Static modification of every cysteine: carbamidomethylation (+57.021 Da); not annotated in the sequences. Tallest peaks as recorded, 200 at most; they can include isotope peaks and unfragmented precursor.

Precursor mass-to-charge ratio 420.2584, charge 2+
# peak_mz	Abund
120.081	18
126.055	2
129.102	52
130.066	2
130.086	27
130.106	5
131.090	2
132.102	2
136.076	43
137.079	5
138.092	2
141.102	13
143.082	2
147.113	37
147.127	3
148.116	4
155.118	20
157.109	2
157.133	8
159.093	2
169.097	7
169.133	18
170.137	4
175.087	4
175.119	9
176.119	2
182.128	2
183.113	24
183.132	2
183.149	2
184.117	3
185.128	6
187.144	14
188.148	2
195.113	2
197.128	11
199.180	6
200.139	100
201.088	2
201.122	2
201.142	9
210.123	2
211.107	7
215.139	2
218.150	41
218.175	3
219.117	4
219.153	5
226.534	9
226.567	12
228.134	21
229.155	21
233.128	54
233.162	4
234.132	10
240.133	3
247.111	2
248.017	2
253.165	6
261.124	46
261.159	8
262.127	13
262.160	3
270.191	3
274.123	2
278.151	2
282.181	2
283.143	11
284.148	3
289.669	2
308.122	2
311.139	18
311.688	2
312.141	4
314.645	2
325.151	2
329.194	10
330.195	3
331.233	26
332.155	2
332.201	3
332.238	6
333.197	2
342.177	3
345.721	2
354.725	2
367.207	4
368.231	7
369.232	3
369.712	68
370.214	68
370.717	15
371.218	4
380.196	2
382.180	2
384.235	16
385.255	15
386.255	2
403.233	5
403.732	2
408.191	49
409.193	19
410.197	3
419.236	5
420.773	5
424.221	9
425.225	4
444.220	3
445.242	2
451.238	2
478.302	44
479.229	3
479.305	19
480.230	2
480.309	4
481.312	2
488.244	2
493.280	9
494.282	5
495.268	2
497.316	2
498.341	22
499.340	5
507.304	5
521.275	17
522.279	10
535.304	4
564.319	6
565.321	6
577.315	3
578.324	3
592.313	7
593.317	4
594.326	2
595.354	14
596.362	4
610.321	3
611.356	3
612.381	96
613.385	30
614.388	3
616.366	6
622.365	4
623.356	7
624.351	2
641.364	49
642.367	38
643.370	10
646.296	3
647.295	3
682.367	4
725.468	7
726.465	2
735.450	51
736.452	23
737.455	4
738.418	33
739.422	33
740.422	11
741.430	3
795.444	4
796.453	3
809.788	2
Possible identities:
#1 NLNLRPL: very strong, 99%
Elemental formula: C37H66N12O10
Theoretical neutral mass: 838.5025 Da
Intensity explained: 22%
Backbone bonds with an ion: 6 of 6
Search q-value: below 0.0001
Protein match: DNA-directed RNA polymerase subunit beta' (rpoC, H9UF08)
Position in protein: 329-335
Taxon: Fervidobacterium pennivorans
Measured neutral mass: 838.502 Da
Residues the ladder does not order: none
Ions assigned:
y1	132.102
y2	229.155
y3	385.255
y4	498.341
y5	612.381
y6	725.468
b2	228.134
b3	342.177
b5	611.356
y3-NH3	368.231
y5-NH3	595.354
y6-NH3++	354.725
b2-H2O	210.123
b2-NH3	211.107
b3-NH3	325.151
a2	200.139
int(NLR)	384.235
int(LNLR)	497.316
a2 13C	201.142
y3-NH3 13C	369.232
y3 13C	386.255
y4 13C	499.340
y5-NH3 13C	596.362
y5 13C	613.385
y5 13C2	614.388
y6 13C	726.465

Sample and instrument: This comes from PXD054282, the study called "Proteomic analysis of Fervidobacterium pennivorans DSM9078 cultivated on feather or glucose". The sample was obtained from Fervidobacterium pennivorans DSM 9078. Sample conditions: strain: DSM 9078; genome: CP003260. Proteins were subjected to digestion with trypsin. The mass spectrometer was Orbitrap Exploris 480.